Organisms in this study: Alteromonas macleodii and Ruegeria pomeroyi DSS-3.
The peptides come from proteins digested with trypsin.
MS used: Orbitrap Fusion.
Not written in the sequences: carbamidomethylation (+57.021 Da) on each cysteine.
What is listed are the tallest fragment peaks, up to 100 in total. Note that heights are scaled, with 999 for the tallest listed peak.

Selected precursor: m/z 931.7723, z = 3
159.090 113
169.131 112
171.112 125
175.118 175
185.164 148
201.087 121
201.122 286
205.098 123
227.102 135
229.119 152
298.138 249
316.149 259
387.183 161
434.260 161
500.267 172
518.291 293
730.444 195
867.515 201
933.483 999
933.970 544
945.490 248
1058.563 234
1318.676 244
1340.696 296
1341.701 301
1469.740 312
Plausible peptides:
#1 FGM(ox)TDFVNPAEVEGDMVAHLVELTR (0.90)
Theoretical neutral mass: 2792.3150 Da
Observed mass: 2792.295 Da
Explained peaks: 175.118: y1 | 518.291: y4 | 730.444: y6 | 867.515: y7 | 434.260: y7(2+) | 1340.696: y12 | 1469.740: y13 | 933.483: y17(2+) | 205.098: b2 | 171.112: int. VA | 201.087: int. AE | 201.122: int. EV-CO | 229.119: int. EV | 298.138: int. PAE | 1341.701: y12 isotope